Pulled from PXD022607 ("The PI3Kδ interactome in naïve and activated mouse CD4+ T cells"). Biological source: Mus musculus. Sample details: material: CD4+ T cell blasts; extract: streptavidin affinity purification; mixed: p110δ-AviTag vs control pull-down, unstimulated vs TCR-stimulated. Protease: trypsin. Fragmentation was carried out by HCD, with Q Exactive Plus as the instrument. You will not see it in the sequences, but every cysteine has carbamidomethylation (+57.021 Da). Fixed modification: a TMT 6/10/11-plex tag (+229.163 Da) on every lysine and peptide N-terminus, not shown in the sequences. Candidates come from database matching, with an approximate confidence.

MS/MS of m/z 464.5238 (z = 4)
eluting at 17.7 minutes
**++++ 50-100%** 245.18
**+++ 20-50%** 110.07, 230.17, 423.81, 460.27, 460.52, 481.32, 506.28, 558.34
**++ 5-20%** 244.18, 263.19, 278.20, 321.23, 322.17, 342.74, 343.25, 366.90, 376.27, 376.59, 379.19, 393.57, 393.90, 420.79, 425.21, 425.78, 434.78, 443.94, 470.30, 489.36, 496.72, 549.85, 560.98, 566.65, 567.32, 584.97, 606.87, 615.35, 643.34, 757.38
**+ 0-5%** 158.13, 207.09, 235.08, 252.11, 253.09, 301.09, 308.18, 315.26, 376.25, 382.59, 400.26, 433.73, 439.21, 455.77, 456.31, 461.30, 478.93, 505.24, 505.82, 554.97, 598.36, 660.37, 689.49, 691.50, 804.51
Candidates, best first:
  IM[+31.9898]HNHDKLK (prob. 90%)
Elemental formula: C73[13C]12H142N19[15N]3O21S
Precursor mass error: -5.0 ppm
Cleavages seen: 8 of 8
Source protein: Phosphatidylinositol 3-kinase regulatory subunit alpha (Pik3r1, P26450)
Protein's organism: Mus musculus
Neutral mass: 1854.066 Da
Peak annotations: 376.27 is y1; 489.36 is y2; 245.18 is y2²⁺; 423.81 is y3²⁺; 481.32 is y4²⁺; 549.85 is y5²⁺; 366.90 is y5³⁺; 606.87 is y6²⁺; 343.25 is b1; 506.28 is b2; 643.34 is b3; 322.17 is b3²⁺; 757.38 is b4; 379.19 is b4²⁺; 505.24 is b6²⁺; 598.36 is y6-NH3²⁺; 439.21 is b5-NH3²⁺; 496.72 is b6-NH3²⁺; 315.26 is a1; 615.35 is a3; 460.27 is p-NH3⁴⁺; 252.11 is HN internal; 253.09 is HD internal; 301.09 is M[+31.9898]H internal; 110.07 is immonium H; 230.17 is intact tag; 460.52 is p-NH3⁴⁺ iso1